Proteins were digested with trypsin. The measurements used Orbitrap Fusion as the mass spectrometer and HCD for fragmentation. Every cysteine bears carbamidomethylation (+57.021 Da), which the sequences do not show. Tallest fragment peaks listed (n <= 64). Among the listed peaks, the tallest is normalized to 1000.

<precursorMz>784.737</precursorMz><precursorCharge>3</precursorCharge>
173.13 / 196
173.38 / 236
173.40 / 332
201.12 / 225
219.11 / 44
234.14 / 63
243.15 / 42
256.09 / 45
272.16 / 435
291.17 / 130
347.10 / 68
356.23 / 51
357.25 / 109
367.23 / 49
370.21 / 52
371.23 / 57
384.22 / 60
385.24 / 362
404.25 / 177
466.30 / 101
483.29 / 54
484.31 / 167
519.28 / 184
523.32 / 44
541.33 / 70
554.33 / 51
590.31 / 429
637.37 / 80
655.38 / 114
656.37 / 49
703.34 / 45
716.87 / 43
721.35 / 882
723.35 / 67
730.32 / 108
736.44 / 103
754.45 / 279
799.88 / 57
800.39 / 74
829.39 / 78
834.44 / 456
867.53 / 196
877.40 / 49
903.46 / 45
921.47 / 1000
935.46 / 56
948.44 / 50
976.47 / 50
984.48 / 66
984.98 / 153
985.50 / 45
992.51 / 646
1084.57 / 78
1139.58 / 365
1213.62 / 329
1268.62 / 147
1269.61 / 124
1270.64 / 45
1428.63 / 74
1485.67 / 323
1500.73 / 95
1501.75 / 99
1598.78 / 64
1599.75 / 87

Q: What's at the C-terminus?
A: Lysine (K)

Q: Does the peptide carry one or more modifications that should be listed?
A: The answer is no.

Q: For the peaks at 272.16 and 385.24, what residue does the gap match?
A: A residue mass of 113.08, that of leucine or isoleucine (L/I), matches the observed gap of 113.08.

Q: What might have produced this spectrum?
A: {"TVAIVGGGVIGCEFASLMADLGSK": "very strong, 99%"}

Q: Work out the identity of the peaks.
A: 173.13: a2, 201.12: b2, 219.11: int. FA, 234.14: y2, 272.16: b3, 291.17: y3, 347.10: int. GCE, 357.25: a4, 367.23: b4-H2O, 385.24: b4, 404.25: y4, 466.30: b5-H2O, 484.31: b5, 519.28: y5, 523.32: b6-H2O, 541.33: b6, 590.31: y6, 637.37: b8-H2O, 655.38: b8, 703.34: y7-H2O, 721.35: y7, 736.44: b9-H2O, 754.45: b9, 799.88: y15++, 800.39: y15++ 13C, 834.44: y8, 867.53: b10, 903.46: y9-H2O, 921.47: y9, 984.48: y20++, 984.98: y20++ 13C, 992.51: y10, 1084.57: b12, 1139.58: y11, 1213.62: b13, 1268.62: y12, 1428.63: y13, 1485.67: y14, 1500.73: b16-H2O, 1501.75: b16-H2O 13C

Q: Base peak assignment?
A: The signal at m/z 921.47 is annotated y9: the last 9 residues (SLMADLGSK), charge 1+.